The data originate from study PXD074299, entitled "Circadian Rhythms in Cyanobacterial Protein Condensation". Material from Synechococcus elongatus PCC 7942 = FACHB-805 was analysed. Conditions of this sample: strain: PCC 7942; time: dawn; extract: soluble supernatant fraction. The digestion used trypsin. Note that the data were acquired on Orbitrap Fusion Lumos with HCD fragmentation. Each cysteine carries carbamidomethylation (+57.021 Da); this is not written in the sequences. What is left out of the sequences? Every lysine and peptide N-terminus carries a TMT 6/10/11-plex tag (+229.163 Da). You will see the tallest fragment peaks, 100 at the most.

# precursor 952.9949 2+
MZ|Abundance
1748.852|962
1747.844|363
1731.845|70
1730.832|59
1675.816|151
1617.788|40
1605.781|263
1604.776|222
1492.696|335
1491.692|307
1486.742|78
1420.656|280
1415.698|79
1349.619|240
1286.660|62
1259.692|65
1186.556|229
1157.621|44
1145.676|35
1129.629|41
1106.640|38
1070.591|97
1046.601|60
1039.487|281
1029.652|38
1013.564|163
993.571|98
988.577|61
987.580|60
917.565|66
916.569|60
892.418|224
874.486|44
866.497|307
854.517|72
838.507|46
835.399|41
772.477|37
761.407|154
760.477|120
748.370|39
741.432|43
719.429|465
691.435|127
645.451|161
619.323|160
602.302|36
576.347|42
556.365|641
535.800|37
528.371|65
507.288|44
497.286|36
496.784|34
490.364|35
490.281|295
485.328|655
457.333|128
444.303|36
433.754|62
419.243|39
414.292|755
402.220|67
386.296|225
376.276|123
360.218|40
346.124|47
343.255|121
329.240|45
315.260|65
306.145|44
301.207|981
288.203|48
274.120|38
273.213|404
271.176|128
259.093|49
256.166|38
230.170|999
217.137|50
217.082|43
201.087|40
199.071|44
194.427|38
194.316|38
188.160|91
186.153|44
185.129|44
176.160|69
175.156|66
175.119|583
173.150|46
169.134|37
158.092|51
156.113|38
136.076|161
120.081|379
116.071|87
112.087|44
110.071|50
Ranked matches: {"ALAAYFFGSEEAMIR": 0.99}
Modifications: only the fixed ones
Molecular formula: C85[13C]4H134N19[15N]O24S
Precursor error: +2.5 ppm
Bond coverage: 14 of 14
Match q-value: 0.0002
Measured neutral mass: 1903.975 Da
Order not shown by the fragments: none
Fragment ions: {"175.119": "y(1) +R", "288.203": "y(2) +I", "419.243": "y(3) +M", "490.281": "y(4) +A", "619.323": "y(5) +E", "748.370": "y(6) +E", "835.399": "y(7) +S", "892.418": "y(8) +G", "1039.487": "y(9) +F", "1186.556": "y(10) +F", "1349.619": "y(11) +Y", "1420.656": "y(12) +A", "1491.692": "y(13) +A", "1604.776": "y(14) +L", "301.207": "b(1) +A", "414.292": "b(2) +L", "485.328": "b(3) +A", "556.365": "b(4) +A", "719.429": "b(5) +Y", "866.497": "b(6) +F", "1013.564": "b(7) +F", "1070.591": "b(8) +G", "1157.621": "b(9) +S", "1286.660": "b(10) +E", "1415.698": "b(11) +E", "1486.742": "b(12) +A", "1617.788": "b(13) +M", "158.092": "y(1)-NH3", "271.176": "y(2)-NH3", "402.220": "y(3)-NH3", "602.302": "y(5)-NH3", "273.213": "a(1)", "386.296": "a(2)", "457.333": "a(3)", "528.371": "a(4)", "691.435": "a(5)", "838.507": "a(6)", "1129.629": "a(9)", "185.129": "internal LA", "199.071": "internal SE-H2O", "201.087": "internal EA", "217.082": "internal SE", "256.166": "internal LAA", "259.093": "internal EE", "306.145": "internal AAY", "346.124": "internal SEE", "112.087": "immonium R-NH3", "120.081": "immonium F", "136.076": "immonium Y", "230.170": "whole tag", "1492.696": "y(13) isotope", "1605.781": "y(14) isotope"}